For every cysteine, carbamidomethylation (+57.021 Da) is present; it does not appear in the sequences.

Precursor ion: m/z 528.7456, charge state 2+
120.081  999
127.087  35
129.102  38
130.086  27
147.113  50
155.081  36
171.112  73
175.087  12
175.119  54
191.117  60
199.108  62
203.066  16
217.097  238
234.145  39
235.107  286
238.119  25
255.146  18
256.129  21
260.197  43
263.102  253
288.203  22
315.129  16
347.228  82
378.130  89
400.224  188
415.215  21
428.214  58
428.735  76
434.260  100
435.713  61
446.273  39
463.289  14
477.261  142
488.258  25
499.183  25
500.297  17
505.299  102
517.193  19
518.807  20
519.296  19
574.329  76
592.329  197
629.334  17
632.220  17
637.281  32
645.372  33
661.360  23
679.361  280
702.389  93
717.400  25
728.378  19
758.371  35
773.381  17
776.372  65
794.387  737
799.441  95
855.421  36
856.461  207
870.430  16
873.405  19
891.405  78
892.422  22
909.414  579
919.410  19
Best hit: FDDSSASSLK
Assignment confidence: almost certain, 99%
Modified residues: none | Elemental formula: C44H69N11O19 | Monoisotopic mass: 1055.4771 Da | Share of listed intensity explained: 64% | Bonds covered: 9 of 9 | Observed mass: 1055.477 Da
Peak assignments:
ion	m/z
y1	147.113
y2	260.197
y3	347.228
y4	434.260
y5	505.299
y6	592.329
y7	679.361
y8	794.387
y9	909.414
b2	263.102
b3	378.130
y1-H2O	129.102
y1-NH3	130.086
y8-H2O	776.372
y9-H2O	891.405
a2	235.107
internal DS	203.066
imm F	120.081

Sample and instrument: Species sampled: Homo sapiens. The data were collected using HCD fragmentation.